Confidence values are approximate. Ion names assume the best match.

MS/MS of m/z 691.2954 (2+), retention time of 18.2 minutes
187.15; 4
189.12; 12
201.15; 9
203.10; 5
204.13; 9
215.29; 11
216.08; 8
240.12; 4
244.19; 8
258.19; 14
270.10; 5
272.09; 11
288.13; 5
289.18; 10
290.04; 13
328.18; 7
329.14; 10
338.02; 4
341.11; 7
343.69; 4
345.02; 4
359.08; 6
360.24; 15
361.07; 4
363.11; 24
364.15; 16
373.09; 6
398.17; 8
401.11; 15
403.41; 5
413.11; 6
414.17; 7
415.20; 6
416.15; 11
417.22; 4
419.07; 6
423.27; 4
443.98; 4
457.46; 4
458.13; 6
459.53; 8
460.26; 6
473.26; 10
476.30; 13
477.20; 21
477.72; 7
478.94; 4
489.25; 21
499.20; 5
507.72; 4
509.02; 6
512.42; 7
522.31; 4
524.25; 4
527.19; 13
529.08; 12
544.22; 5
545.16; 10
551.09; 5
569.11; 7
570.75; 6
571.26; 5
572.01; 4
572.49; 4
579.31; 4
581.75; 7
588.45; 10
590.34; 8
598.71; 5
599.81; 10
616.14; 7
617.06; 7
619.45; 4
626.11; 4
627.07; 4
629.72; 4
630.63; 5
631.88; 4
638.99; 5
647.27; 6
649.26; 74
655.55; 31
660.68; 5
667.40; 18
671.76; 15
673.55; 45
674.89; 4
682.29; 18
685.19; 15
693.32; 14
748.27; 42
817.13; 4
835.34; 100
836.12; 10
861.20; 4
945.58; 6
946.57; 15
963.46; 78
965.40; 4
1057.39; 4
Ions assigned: b2 = 189.12, b3-H2O or y2-NH3 = 272.09, y2 = 289.18, b3 = 290.04, y3 = 360.24, y3 M+1 = 361.07, b4-H2O = 401.11, b4 = 419.07, y4 = 489.25, b6-H2O = 616.14, y5 = 649.26, p-H2O(2+) = 682.29, y6 = 748.27, y7 = 835.34, y8 = 963.46
Shortlist:
1. MGTEQSVC(cam)EANR (99%)
Molecular formula: C52H88N18O22S2
Precursor mass error: +0.0 ppm
Explained intensity: 38%
Backbone bonds with an ion: 9 of 11
From protein: Serine-protein kinase ATM (Atm, Q62388)
Taxon: Mus musculus
Order not shown by the fragments: M1-G2, N11-R12

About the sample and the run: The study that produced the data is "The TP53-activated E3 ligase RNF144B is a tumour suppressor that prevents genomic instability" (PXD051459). Organism of origin: Mus musculus. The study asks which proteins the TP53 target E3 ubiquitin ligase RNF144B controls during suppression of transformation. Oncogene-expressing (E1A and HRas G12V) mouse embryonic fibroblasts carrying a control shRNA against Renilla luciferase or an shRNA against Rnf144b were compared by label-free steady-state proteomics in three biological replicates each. Experimental condition: material: oncogene-expressing (E1A, HRas G12V) mouse embryonic fibroblasts; genotype: Rnf144b knockdown (shRNA); medium: DMEM with 10% FBS. Digestion: trypsin. Instrument and fragmentation method: Orbitrap Eclipse, HCD. Fragment m/z values are accurate only to about 0.5.